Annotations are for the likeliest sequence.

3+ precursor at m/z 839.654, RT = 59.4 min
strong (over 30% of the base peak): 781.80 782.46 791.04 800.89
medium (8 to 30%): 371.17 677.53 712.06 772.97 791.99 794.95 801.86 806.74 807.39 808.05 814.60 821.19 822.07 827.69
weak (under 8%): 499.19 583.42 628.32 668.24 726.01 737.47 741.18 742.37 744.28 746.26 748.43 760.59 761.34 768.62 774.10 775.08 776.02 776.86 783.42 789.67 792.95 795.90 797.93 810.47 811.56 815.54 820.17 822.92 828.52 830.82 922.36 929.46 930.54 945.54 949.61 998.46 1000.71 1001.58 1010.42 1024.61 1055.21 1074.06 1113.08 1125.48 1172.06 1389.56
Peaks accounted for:
mz,ion
371.17,y(3) +PVR
499.19,y(4) +Q
628.32,y(5) +E
814.60,y(6) +W
737.47,y(12)++
794.95,y(13)++ or b(14)++
807.39,precursor-H3PO4+++
Ranking: {"SADC(+57.02)S(+79.97)VQTDDEDNADWEQPVR": "50%", "S(+79.97)ADC(+57.02)SVQTDDEDNADWEQPVR": "35%", "SADC(+57.02)SVQT(+79.97)DDEDNADWEQPVR": "5%"}
Protein: Protein bassoon (Bsn, O88737)

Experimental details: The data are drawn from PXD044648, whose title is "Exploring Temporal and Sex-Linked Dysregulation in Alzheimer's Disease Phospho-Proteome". The sample analysed here came from Mus musculus. The sample: material: hippocampus; time: 9 months of age; extract: TiO2-enriched phosphopeptides. The proteins had been digested by trypsin. Fragmentation was carried out by CID, with LTQ Orbitrap Elite as the instrument. Fragments were measured at unit resolution, so match them within 0.5 m/z.